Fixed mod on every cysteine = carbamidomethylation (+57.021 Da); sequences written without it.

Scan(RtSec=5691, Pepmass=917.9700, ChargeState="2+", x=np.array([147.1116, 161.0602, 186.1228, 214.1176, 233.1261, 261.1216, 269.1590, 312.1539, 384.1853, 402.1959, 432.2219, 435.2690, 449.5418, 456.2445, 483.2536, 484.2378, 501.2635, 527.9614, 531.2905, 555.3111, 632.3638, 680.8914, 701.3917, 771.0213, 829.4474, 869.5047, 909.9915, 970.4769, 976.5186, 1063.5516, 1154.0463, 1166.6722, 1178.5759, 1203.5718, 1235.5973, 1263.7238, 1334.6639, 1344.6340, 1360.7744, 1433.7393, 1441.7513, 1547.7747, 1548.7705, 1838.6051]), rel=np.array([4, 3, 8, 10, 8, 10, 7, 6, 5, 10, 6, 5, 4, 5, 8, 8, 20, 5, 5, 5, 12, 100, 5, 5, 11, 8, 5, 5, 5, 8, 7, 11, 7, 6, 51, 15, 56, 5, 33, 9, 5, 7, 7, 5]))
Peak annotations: 269.16 is y2 +HL, 432.22 is y3 +Y, 531.29 is y4 +V, 701.39 is y6 +GI, 829.45 is y8 +GA, 976.52 is y9 +F, 1063.55 is y10 +S, 1178.58 is y11 +D, 1235.60 is y12 +G, 1334.66 is y13 +V, 1433.74 is y14 +V, 1547.77 is y15 +N, 402.20 is b4, 501.26 is b5 +V, 384.19 is b4-H2O, 483.25 is b5-H2O, 484.24 is b5-NH3, 1548.77 is b16-H2O, 186.12 is internal VN-CO, 214.12 is internal VN
Peptide call: TSVNVVGDSFGAGIVYHL
Estimated confidence: high
Modifications: none | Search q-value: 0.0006 | Source protein: Excitatory amino acid transporter 2 (SLC1A2, P43004) | Position in protein: 479-496 | Organism: Homo sapiens | Measured neutral mass: 1833.925 Da | Stretches of unproven order: T1-V3, G11-A12, G13-I14, H17-L18

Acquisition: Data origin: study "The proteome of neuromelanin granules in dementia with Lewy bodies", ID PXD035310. The origin of the sample is Homo sapiens. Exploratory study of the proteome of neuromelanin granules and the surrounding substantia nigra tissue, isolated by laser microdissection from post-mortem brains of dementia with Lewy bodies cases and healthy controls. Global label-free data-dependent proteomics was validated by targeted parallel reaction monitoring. The proteins were cleaved with trypsin. Fragmentation: HCD; instrument: Orbitrap Fusion Lumos.